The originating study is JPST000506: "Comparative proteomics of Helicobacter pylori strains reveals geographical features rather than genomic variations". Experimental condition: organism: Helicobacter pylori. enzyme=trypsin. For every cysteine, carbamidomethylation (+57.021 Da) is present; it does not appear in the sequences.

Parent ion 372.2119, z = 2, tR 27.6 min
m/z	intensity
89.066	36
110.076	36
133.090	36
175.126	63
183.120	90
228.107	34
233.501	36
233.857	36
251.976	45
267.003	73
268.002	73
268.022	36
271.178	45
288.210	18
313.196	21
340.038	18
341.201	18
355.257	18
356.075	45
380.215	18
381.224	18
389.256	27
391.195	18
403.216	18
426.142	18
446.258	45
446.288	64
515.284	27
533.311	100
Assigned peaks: {"175.126": "y1 +R", "288.210": "y2 +L", "389.256": "y3 +T", "446.258": "y4 +G", "533.311": "y5 +S", "271.178": "y2-NH3", "515.284": "y5-H2O", "183.120": "a2"}
Possible sequences:
* (pyro)-QVSGTLR [0.99]
Modified residues: cyclisation to pyroglutamate on the N-terminus
Calculated mass: 742.3974 Da
Explained intensity: 37%
Bond coverage: 5 of 6
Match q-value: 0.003
Taxon: Helicobacter pylori